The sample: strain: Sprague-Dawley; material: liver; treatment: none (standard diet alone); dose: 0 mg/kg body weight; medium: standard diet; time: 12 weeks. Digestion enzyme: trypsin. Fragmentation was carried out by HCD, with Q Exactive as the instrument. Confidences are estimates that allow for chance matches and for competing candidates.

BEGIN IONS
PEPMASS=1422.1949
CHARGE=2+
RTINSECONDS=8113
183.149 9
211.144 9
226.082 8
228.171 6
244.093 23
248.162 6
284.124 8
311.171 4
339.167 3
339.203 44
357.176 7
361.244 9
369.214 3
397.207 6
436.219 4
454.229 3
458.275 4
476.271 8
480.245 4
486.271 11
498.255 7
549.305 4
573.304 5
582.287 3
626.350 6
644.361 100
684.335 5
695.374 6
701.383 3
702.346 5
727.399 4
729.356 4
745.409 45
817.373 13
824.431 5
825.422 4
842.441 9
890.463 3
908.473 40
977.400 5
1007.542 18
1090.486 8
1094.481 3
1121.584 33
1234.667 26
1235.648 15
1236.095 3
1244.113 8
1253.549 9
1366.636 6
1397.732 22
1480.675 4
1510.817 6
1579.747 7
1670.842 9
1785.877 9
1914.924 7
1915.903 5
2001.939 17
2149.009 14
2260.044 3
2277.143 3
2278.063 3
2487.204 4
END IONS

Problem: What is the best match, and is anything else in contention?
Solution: ENIPLQFSEDC[+57.0215]LYLNVYTPADLTK
Chance of being right: 99%

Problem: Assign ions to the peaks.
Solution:
  183.15 internal IP-CO
  211.14 internal IP
  226.08 b2-H2O
  244.09 b2
  248.16 y2
  284.12 internal PAD
  339.17 b3-H2O
  339.20 internal PLQ
  357.18 b3
  361.24 y3
  397.21 internal PADL
  436.22 b4-H2O
  454.23 b4
  476.27 y4
  486.27 internal PLQF
  498.26 internal PADLT
  549.31 b5-H2O
  573.30 internal PLQFS
  626.35 y6-H2O
  644.36 y6
  695.37 b6
  702.35 internal PLQFSE
  727.40 y7-H2O
  745.41 y7
  824.43 b7-H2O
  825.42 b7-NH3
  842.44 b7
  890.46 y8-H2O
  908.47 y8
  1007.54 y9
  1121.58 y10
  1234.67 y11
  1244.11 y21++
  1397.73 y12
  1510.82 y13
  1670.84 y14
  1785.88 y15
  1914.92 y16
  2001.94 y17
  2149.01 y18
  2260.04 y19-NH3
  2487.20 y21

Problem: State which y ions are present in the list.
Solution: y2, y3, y4, y6, y7, y8, y9, y10, y11, y12, y13, y14, y15, y16, y17, y18 and y21.

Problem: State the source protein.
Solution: Carboxylesterase 1D (Ces1d, P16303), residues 106 to 129 (other genes whose proteins hold it: 2).